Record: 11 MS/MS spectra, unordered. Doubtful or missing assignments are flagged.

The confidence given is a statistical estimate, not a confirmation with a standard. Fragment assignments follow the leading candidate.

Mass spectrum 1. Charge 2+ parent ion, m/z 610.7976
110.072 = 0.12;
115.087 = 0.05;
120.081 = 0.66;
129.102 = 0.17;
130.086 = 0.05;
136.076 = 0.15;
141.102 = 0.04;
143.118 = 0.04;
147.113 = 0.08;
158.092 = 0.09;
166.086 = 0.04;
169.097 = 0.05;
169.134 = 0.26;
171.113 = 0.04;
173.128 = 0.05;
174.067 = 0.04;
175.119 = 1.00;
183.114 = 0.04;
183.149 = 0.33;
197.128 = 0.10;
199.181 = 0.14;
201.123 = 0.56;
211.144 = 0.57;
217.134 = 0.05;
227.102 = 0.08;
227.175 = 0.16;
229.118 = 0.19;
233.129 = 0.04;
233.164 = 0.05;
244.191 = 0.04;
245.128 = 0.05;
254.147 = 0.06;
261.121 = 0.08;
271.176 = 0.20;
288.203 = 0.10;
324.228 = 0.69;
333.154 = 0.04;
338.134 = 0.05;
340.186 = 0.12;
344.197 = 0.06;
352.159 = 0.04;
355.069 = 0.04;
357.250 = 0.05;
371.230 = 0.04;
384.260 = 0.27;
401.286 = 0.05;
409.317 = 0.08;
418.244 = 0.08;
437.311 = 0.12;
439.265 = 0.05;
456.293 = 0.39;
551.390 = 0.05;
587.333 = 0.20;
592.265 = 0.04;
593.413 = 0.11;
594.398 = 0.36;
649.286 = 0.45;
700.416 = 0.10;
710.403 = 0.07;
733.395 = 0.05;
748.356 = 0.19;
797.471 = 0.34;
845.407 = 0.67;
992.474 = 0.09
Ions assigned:
175.119 y1
845.407 y7
120.081 immonium F
201.123 a2
649.286 y5
748.356 y6
229.118 b2
992.474 y8
158.092 y1-NH3
344.197 internal FPV
592.265 y4
Ranking:
- DIFPVGWC[Carbamidomethyl]AR	99%
Mods: carbamidomethylation on C8
Calculated monoisotopic mass: 1219.5808 Da
Bonds covered: 6 of 9

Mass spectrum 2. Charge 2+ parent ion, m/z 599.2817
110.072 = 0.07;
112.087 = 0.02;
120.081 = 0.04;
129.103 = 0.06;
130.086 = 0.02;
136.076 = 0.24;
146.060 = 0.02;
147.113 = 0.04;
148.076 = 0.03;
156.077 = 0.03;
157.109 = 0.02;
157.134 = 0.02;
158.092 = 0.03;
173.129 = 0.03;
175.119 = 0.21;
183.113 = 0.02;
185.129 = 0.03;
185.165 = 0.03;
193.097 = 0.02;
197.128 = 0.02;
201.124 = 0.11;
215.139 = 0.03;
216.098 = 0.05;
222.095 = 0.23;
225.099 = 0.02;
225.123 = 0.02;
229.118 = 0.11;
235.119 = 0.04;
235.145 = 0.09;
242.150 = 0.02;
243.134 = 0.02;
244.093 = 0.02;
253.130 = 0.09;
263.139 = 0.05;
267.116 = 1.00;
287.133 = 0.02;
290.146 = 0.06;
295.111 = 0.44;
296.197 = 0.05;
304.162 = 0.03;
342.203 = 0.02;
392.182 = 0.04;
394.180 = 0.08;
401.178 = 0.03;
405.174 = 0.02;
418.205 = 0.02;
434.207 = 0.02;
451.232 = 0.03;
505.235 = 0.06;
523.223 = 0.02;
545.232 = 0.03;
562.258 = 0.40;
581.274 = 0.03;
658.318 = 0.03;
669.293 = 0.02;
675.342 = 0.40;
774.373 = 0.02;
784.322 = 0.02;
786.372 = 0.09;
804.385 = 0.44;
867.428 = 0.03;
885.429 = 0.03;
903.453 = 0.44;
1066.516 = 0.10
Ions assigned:
267.116 a2
804.385 y7
903.453 y8
295.111 b2
562.258 y5
675.342 y6
136.076 immonium Y
175.119 y1
201.124 internal VE-CO
229.118 internal VE
1066.516 y9
235.145 internal YV-CO
786.372 y7-H2O
394.180 b3
505.235 y4
263.139 internal YV
216.098 internal NE-CO
392.182 internal YVE
158.092 y1-NH3
304.162 y2
545.232 y5-NH3
401.178 y3-NH3
215.139 internal EL-CO
658.318 y6-NH3
243.134 internal EL
244.093 internal NE
418.205 y3
157.109 y1-H2O
523.223 b4
112.087 immonium R-NH3
287.133 y2-NH3
342.203 internal VEL
225.123 internal EL-H2O
Ranking:
- MYVELGSNER	99%
Mods: none
Calculated monoisotopic mass: 1196.5496 Da
Bonds covered: 9 of 9

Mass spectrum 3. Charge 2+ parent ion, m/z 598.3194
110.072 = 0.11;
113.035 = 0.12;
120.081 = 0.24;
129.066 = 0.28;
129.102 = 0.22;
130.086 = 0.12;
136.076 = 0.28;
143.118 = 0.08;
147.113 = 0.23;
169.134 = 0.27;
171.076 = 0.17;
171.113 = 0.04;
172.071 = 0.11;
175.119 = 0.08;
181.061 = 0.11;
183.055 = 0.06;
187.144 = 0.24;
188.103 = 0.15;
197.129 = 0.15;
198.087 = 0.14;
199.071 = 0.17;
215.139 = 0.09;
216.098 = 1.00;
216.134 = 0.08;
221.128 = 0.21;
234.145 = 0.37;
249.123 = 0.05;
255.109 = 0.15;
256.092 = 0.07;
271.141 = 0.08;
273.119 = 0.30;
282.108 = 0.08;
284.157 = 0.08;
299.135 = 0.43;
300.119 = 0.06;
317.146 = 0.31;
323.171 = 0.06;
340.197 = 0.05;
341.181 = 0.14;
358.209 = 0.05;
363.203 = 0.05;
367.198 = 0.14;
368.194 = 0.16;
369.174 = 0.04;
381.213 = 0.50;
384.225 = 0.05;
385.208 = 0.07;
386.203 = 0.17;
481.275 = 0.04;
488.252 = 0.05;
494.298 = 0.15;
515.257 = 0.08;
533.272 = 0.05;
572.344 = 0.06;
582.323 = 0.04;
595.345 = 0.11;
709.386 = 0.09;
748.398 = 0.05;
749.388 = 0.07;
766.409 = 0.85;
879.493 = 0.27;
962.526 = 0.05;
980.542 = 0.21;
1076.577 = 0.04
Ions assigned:
216.098 b2
766.409 y7
381.213 y3
299.135 b3-H2O
234.145 y2
317.146 b3
273.119 internal GNT
879.493 y8
187.144 internal TI-CO
120.081 immonium F
147.113 y1
129.102 y1-H2O
980.542 y9
386.203 internal NTIG
199.071 b2-NH3
197.129 internal TI-H2O
188.103 a2
255.109 internal GNT-H2O
494.298 y4
198.087 b2-H2O
130.086 y1-NH3
595.345 y5
172.071 internal GN
215.139 internal TI
709.386 y6
216.134 y2-H2O
143.118 internal IG-CO
749.388 y7-NH3
300.119 b3-NH3
748.398 y7-H2O
962.526 y9-H2O
363.203 y3-H2O
171.113 internal IG
1076.577 y10-H2O
Ranking:
- TNTIGNTLFSK	99%
Mods: none
Calculated monoisotopic mass: 1194.6245 Da
Bonds covered: 9 of 10

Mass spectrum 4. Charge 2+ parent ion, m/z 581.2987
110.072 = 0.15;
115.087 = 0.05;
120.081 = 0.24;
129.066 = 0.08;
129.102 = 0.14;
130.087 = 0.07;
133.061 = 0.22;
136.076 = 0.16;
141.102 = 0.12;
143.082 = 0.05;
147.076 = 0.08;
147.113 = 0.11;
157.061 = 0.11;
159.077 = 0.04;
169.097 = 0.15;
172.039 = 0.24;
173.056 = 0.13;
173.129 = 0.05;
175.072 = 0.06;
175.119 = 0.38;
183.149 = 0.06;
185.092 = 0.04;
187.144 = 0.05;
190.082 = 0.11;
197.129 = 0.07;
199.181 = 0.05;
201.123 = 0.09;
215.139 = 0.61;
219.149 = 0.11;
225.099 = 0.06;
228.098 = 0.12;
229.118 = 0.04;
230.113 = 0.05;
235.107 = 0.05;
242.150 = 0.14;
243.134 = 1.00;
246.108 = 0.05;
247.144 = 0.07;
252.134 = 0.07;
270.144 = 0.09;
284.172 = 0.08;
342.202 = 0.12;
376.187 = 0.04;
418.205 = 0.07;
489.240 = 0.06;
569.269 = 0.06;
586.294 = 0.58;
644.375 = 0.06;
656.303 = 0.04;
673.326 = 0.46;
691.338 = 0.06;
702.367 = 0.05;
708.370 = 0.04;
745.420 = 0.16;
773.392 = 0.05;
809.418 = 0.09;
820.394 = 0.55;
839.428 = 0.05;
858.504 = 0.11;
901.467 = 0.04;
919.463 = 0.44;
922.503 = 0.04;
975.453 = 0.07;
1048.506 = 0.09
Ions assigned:
243.134 b2
215.139 a2
586.294 y6
820.394 y8
673.326 y7
919.463 y9
175.119 y1
120.081 immonium F
169.097 internal PA
342.202 b3
141.102 internal PA-CO
219.149 internal VF-CO
1048.506 y10
201.123 internal EV-CO
129.066 internal AG
418.205 y4
247.144 internal VF
569.269 y6-NH3
489.240 y5
235.107 internal FS
229.118 internal EV
656.303 y7-NH3
185.092 internal SP
376.187 internal EVF
Ranking:
- IEVFSPAGADR	99%
Mods: none
Calculated monoisotopic mass: 1160.5826 Da
Bonds covered: 8 of 10

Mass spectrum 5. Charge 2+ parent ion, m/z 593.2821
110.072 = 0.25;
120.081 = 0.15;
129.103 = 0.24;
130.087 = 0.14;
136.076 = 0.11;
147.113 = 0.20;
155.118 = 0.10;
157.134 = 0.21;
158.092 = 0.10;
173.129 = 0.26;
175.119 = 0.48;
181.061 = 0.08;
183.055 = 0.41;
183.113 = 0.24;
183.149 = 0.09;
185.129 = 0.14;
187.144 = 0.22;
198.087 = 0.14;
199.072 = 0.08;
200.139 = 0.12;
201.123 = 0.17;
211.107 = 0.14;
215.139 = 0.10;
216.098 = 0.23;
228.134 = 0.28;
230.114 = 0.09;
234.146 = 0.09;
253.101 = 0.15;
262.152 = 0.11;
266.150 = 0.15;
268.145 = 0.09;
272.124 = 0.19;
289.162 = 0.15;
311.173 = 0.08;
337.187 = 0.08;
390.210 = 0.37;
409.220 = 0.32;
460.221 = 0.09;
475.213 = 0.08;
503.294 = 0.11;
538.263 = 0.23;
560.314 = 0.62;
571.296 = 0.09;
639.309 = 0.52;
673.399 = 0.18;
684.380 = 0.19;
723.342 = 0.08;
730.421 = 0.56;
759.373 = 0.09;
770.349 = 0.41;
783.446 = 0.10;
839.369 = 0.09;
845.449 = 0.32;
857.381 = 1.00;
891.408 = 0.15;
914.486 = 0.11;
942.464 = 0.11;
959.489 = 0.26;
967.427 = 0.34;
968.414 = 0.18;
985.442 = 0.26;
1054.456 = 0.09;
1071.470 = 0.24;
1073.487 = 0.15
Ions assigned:
857.381 y7
639.309 y5
175.119 y1
770.349 y6
967.427 y8-H2O
409.220 y3
173.129 a2
985.442 y8
183.113 b2-H2O
538.263 y4
968.414 y8-NH3
201.123 b2
120.081 immonium F
262.152 y2
158.092 y1-NH3
1054.456 y9-H2O
839.369 y7-H2O
311.173 b3-H2O
Ranking:
- LSQSMTEFSR	99%
Mods: none
Calculated monoisotopic mass: 1184.5496 Da
Bonds covered: 8 of 9

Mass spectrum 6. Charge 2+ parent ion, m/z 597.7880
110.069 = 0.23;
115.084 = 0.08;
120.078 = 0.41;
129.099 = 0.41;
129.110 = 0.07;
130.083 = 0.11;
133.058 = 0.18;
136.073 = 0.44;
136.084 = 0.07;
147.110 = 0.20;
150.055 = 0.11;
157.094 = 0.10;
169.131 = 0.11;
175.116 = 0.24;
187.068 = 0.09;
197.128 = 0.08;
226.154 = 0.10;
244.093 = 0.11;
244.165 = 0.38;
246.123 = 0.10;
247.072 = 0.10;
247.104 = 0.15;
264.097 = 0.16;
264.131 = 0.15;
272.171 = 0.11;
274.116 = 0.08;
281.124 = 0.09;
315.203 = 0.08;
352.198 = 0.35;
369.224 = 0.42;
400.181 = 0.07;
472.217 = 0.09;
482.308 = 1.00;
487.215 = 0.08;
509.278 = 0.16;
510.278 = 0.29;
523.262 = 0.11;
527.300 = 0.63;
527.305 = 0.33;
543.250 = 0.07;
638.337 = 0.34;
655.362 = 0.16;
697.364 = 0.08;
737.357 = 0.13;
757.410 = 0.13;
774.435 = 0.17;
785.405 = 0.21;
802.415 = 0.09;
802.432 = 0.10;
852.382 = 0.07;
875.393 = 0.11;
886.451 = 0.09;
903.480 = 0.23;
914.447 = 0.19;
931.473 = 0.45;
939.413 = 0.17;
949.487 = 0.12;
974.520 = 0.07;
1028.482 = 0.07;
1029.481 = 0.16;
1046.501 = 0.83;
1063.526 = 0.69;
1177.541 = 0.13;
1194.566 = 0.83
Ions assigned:
1194.566 prec
931.473 b7
638.337 b5-NH3
527.305 b4
510.278 b4-NH3
903.480 a7
785.405 b6-NH3
914.447 b7-NH3
774.435 a6
655.362 b5
523.262 b8^2+
247.072 y2-NH3
802.432 b6
1028.482 b8-NH3
Ranking:
- RRVDQFENM	99%
Mods: none
Calculated monoisotopic mass: 1193.5611 Da
Bonds covered: 5 of 8

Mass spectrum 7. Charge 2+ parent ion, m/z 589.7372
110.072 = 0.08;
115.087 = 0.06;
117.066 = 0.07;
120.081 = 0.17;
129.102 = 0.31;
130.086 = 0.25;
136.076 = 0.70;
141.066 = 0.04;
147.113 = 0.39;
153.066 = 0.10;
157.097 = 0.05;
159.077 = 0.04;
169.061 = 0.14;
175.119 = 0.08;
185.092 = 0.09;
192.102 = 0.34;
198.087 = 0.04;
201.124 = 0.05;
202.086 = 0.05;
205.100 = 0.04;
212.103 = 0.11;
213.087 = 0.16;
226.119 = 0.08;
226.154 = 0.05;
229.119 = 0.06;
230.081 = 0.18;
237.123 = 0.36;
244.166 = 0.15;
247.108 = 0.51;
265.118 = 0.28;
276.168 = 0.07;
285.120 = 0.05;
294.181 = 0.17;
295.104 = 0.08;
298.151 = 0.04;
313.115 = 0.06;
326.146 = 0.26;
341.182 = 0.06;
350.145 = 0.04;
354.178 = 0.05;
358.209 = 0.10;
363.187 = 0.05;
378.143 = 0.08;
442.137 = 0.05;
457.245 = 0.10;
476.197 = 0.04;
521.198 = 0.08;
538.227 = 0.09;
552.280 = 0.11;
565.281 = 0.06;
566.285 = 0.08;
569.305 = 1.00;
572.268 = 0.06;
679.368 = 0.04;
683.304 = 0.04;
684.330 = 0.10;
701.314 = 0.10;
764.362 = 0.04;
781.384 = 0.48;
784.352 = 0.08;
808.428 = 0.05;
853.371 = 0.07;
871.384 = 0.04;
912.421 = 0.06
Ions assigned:
136.076 immonium Y
147.113 y1
129.102 y1-H2O
130.086 y1-NH3
294.181 y2
120.081 immonium F
169.061 b2-H2O
701.314 y5
457.245 y3
784.352 y6-CH4SO
313.115 b4-H2O
572.268 y4
871.384 y7-CH4SO
683.304 y5-H2O
159.077 a2
Ranking:
- EGGSM[Oxidation]EDYFK	99%
Mods: oxidation on M5
Calculated monoisotopic mass: 1177.4598 Da
Bonds covered: 5 of 9

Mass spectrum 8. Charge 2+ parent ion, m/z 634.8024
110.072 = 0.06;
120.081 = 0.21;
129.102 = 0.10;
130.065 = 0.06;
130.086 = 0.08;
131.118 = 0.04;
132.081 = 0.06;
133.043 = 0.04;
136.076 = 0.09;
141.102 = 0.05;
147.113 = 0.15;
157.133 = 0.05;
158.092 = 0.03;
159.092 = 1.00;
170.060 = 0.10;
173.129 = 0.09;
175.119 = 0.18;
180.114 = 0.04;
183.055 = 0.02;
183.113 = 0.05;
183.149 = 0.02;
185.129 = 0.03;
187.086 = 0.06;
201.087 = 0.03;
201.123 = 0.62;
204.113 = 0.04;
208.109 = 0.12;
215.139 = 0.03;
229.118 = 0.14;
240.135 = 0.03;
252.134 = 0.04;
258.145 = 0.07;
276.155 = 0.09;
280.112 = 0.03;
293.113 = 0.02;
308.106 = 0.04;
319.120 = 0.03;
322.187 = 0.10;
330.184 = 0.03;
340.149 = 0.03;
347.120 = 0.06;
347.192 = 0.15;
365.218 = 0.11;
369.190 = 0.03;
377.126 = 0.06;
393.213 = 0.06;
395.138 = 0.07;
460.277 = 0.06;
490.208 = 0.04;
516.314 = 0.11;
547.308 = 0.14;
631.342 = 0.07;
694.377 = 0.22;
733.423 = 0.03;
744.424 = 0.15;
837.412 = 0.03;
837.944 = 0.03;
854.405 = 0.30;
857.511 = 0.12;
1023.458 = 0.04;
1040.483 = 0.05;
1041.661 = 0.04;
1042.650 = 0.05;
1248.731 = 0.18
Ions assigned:
159.092 immonium W
201.123 a2
854.405 y7
694.377 y6
120.081 immonium F
347.192 y3
147.113 y1
229.118 b2
547.308 y5
129.102 y1-H2O
276.155 y2
130.086 y1-NH3
258.145 y2-H2O
395.138 internal C[Carbamidomethyl]FS
460.277 y4
377.126 internal C[Carbamidomethyl]FS-H2O
157.133 internal LA-CO
1040.483 y8
308.106 internal C[Carbamidomethyl]F
133.043 immonium C(cam)
1023.458 y8-NH3
185.129 internal LA
280.112 internal C[Carbamidomethyl]F-CO
201.087 internal AE
Ranking:
- DLWC[Carbamidomethyl]FSLAEK	99%
Mods: carbamidomethylation on C4
Calculated monoisotopic mass: 1267.5907 Da
Bonds covered: 8 of 9

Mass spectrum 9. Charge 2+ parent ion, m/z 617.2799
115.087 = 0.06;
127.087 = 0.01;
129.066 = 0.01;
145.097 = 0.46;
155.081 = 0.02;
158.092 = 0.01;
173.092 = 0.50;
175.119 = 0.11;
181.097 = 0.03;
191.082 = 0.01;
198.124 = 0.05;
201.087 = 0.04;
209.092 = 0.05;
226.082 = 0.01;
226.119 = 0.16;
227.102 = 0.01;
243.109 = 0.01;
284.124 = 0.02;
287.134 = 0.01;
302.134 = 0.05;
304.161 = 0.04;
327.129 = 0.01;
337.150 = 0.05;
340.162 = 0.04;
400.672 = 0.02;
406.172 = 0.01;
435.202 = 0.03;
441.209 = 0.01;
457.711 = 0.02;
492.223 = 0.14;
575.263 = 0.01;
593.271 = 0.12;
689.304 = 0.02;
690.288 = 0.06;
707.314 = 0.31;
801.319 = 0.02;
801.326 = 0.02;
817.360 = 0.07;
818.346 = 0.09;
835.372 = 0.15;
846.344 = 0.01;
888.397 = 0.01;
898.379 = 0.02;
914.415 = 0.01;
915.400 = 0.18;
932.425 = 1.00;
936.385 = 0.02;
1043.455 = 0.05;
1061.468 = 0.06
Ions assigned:
932.425 y8
173.092 b2
145.097 a2
707.314 y6
915.400 y8-NH3
226.119 internal PQ
835.372 y7
492.223 y4
593.271 y5
175.119 y1
818.346 y7-NH3
817.360 y7-H2O
1061.468 y9
690.288 y6-NH3
209.092 internal EP-H2O
302.134 b3
198.124 internal PQ-CO
1043.455 y9-H2O
304.161 y2
201.087 internal AE
340.162 internal PQN
435.202 y3
155.081 b2-H2O
284.124 b3-H2O
689.304 y6-H2O
457.711 y8-H2O^2+
243.109 internal QN
287.134 y2-NH3
158.092 y1-NH3
914.415 y8-H2O
441.209 internal PQNT
575.263 y5-H2O
227.102 internal EP
Ranking:
- TAEPQNTGMER	99%
Mods: none
Calculated monoisotopic mass: 1232.5456 Da
Bonds covered: 9 of 10
Protein match: 26S proteasome non-ATPase regulatory subunit 4 (LOC118281767, A0A2H1X328)

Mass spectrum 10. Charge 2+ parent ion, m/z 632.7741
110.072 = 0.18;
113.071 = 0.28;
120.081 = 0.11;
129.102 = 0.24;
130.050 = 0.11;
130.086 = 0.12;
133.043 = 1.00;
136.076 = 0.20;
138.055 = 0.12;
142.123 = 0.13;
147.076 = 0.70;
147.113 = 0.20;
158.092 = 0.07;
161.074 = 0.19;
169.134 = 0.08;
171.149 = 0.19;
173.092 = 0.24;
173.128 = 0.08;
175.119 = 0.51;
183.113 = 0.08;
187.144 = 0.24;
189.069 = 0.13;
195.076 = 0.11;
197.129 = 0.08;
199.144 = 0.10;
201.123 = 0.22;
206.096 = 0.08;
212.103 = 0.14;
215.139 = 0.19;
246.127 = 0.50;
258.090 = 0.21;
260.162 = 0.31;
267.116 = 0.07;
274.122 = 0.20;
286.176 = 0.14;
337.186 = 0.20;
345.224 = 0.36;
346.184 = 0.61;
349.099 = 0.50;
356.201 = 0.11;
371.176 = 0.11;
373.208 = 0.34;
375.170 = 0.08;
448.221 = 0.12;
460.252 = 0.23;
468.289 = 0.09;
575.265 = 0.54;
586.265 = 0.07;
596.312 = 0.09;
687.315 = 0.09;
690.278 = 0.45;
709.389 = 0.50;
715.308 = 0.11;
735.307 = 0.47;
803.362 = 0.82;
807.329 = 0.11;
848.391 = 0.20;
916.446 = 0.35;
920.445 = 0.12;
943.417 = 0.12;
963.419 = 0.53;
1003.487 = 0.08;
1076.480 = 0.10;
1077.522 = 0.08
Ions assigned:
133.043 immonium C(cam)
803.362 y7
346.184 y3
575.265 b5
175.119 y1
349.099 b3
690.278 y6
916.446 y8
161.074 a2
189.069 b2
1076.480 y9
158.092 y1-NH3
Ranking:
- GMC[Carbamidomethyl]ILDNDGNR	99%
Mods: carbamidomethylation on C3
Calculated monoisotopic mass: 1263.5336 Da
Bonds covered: 6 of 10

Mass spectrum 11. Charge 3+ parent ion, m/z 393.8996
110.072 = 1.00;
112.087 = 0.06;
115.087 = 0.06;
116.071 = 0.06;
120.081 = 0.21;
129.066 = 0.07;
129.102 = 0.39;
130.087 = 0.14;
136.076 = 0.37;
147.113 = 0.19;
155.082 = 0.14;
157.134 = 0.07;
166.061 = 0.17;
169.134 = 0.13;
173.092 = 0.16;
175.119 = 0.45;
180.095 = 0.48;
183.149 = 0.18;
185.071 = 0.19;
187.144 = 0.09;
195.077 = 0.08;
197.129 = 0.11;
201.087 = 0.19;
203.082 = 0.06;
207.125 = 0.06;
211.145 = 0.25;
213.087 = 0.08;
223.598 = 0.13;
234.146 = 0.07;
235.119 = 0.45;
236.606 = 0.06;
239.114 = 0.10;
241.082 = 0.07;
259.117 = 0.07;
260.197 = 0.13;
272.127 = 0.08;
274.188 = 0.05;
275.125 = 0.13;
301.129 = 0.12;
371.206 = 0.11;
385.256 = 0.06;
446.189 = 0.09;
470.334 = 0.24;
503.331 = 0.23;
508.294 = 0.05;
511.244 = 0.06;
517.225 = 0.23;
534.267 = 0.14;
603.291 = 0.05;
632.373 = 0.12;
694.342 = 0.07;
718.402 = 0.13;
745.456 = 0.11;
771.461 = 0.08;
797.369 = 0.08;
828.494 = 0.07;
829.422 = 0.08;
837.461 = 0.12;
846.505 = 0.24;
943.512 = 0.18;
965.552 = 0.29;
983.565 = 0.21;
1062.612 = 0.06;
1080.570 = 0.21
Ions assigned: none
Ranking: no reliable match

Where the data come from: Species in the dataset: Spodoptera frugiperda and Trichoplusia ni. The sample was digested using trypsin. Note that fragments of known charge are reported as if singly charged.